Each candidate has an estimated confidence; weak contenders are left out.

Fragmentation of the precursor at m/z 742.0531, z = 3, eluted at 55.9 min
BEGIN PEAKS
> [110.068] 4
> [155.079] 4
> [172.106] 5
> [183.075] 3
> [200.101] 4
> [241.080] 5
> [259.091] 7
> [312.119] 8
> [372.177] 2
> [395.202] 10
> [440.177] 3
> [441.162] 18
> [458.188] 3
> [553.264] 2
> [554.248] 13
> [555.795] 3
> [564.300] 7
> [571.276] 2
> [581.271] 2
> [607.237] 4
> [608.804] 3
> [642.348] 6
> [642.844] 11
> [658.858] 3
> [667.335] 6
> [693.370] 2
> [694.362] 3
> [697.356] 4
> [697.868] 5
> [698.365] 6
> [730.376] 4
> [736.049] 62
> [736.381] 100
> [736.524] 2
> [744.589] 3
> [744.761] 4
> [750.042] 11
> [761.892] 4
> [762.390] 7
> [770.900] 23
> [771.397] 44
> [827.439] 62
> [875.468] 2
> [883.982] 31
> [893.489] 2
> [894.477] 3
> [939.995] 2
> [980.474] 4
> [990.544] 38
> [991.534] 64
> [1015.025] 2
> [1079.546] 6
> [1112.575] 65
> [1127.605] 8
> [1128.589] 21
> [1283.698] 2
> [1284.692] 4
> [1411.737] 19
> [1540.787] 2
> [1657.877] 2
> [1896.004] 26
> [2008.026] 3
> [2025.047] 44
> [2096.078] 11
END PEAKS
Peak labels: H immonium 110.07 | a2 172.11 | b2-NH3 183.08 | b2 200.10 | int. EE-H2O 241.08 | int. EE 259.09 | b3-NH3 312.12 | int. EEL 372.18 | y3 395.20 | b4-H2O 440.18 | b4-NH3 441.16 | b4 458.19 | b5-H2O 553.26 | b5-NH3 554.25 | y10-NH3^2 555.80 | y10^2 564.30 | b5 571.28 | b11-H2O^2 608.80 | y12^2 642.35 | b6-NH3 667.34 | y6 693.37 | y13-NH3^2 697.87 | y13-NH3^2 M+1 698.37 | precursor-H2O^3 736.05 | precursor-NH3^3 736.38 | y14-H2O^2 761.89 | y14-NH3^2 762.39 | y14^2 770.90 | y15^2 827.44 | y8-H2O 875.47 | y16^2 883.98 | y8 893.49 | y17-NH3^2 940.00 | b9-H2O 980.47 | y9 990.54 | b10-H2O 1079.55 | precursor^2 1112.58 | y10 1127.61 | y12 1283.70 | y12 M+1 1284.69 | y13 1411.74 | y14 1540.79 | y17 1896.00 | y18-NH3 2008.03 | y18 2025.05 | y19 2096.08
Candidate peptides: {"QAEELLEQGVHPTVIANGYR": "secure, 99%"}
Formula: C97H154N28O32 | Error: +4.1 ppm | Share of listed intensity explained: 77% | Cleavages seen: 13 of 19 | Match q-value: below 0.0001 | Observed mass: 2223.137 Da

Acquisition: Sample organism: Cuniculiplasma divulgatum. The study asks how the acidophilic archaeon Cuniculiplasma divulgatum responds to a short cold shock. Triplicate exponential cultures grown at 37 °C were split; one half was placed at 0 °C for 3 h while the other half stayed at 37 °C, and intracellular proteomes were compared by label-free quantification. Cells bead-beaten in ammonium bicarbonate with protease inhibitors; RapiGest denaturation, DTT/iodoacetamide, overnight trypsin digestion; glycophosphorylase B standard spiked; nanoACQUITY UPLC with SYNAPT G2-Si label-free quantification. The sample: strain: S5 (JCM 30642T); material: cells; medium: modified DSMZ medium 88. Protease for the digest: trypsin.